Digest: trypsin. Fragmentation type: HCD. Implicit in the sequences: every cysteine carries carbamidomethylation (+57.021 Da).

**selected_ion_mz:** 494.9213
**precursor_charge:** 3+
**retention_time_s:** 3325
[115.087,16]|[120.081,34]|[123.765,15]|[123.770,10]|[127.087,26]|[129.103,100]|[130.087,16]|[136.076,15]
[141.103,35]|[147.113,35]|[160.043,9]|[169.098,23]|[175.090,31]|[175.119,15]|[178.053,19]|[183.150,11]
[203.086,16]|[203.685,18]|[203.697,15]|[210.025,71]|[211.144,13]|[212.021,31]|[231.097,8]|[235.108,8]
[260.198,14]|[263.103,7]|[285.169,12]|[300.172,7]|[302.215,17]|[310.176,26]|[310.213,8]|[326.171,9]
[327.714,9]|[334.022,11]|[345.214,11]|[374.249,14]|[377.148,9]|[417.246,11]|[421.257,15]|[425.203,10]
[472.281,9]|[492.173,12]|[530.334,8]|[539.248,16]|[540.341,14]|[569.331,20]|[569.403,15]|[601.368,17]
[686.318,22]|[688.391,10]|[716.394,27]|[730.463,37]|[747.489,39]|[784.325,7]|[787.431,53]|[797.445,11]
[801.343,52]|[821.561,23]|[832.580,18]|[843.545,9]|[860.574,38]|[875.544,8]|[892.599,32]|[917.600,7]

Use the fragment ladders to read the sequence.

The precursor's neutral mass is 1481.742 Da, given m/z 494.9213 and charge 3+.

y fragments, read from the C-terminus, starting with one water and one proton (19.018):
y1 147.113: +128.095 = K
y2 310.176: +163.063 = Y
y3 425.203: +115.027 = D
y4 539.248: +114.045 = N
y5 686.318: +147.070 = F
y6 801.343: +115.025 = D
The last y ion falls 681.41 short of MH+, which corresponds to a gap of unknown composition

b ladder from the N-terminus, baseline proton = 1.007:
b ion 472.281: +471.274 = a gap of unknown composition
b ion 569.331: +97.050 = P
b ion 797.445: +228.114 = a gap (could be D + L/I, or E + V, in either order)

The complement of y 801.343 lies 113.08 from b 569.331: L/I

From these steps alone: (471.274 Da)PLDFNDYK. L = Leu or Ile.

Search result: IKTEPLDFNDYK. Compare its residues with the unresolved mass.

471.274 = IKTE (calculated 471.269)
Peptide mass: 1481.740 Da (calculated).

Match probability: 0.99
What each peak is:
120.081 → immonium F
129.103 → y1-H2O
130.087 → y1-NH3
136.076 → immonium Y
147.113 → y1
285.169 → b5++
310.176 → y2
326.171 → int PLD
377.148 → int DFN
425.203 → y3
472.281 → b4
492.173 → int DFND
539.248 → y4
569.331 → b5
686.318 → y5
784.325 → y6-NH3
797.445 → b7
801.343 → y6